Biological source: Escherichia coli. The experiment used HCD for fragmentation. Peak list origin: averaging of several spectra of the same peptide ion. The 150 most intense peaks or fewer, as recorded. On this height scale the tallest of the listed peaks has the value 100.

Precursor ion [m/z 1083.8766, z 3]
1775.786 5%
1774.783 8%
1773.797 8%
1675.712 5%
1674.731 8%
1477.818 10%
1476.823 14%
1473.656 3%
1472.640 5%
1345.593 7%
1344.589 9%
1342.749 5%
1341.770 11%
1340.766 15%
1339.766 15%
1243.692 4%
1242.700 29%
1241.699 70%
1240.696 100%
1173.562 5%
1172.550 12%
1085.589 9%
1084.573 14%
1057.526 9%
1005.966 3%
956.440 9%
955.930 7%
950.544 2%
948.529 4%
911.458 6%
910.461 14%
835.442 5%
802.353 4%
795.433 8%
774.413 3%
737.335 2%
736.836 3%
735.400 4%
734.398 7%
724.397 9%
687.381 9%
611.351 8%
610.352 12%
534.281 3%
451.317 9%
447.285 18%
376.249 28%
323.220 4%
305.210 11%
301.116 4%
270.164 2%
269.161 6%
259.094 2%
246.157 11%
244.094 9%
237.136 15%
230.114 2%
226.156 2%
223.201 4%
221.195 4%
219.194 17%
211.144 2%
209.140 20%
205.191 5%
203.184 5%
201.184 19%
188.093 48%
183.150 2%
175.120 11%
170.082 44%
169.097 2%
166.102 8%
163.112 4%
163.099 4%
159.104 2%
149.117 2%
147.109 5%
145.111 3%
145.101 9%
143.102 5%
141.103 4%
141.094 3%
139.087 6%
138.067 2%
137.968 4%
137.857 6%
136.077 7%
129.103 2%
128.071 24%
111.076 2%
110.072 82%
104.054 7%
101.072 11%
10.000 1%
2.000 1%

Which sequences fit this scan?
#1 [+304.2054]-AAYNADFDGDQMAVHVPLTLEAQLEAR	99%

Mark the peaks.
101.072 is imm(Q); 104.054 is imm(M); 110.072 is imm(H); 111.076 is imm(H) 13C; 136.077 is imm(Y); 175.120 is y1; 183.150 is internal PL-CO; 209.140 is internal VH-CO; 211.144 is internal PL; 237.136 is internal VH; 244.094 is internal DQ; 246.157 is y2; 301.116 is internal NAD; 305.210 is whole tag; 376.249 is b1; 447.285 is b2; 610.352 is b3; 611.351 is b3 13C; 687.381 is y6; 724.397 is b4; 795.433 is b5; 910.461 is b6; 911.458 is b6 13C; 955.930 is b15++; 956.440 is b15++ 13C; 1057.526 is b7; 1172.550 is b8; 1173.562 is b8 13C; 1240.696 is y11; 1241.699 is y11 13C; 1242.700 is y11 13C2; 1243.692 is y11 13C3; 1339.766 is y12; 1340.766 is y12 13C; 1341.770 is y12 13C2; 1344.589 is b10; 1345.593 is b10 13C; 1472.640 is b11; 1473.656 is b11 13C; 1476.823 is y13; 1477.818 is y13 13C; 1674.731 is b13; 1675.712 is b13 13C; 1773.797 is b14; 1774.783 is b14 13C; 1775.786 is b14 13C2

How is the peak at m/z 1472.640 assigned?
The ion b11 gives the peak at m/z 1472.640; it corresponds to the first 11 residues (AAYNADFDGDQ), charge 1+.

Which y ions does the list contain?
y1, y2, y6, y11, y12 and y13.

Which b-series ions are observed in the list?
b1, b2, b3, b4, b5, b6, b7, b8, b10, b11, b13, b14 and b15.

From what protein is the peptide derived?
DNA-directed RNA polymerase subunit beta' (rpoC, P0A8T7), residues 455 to 481.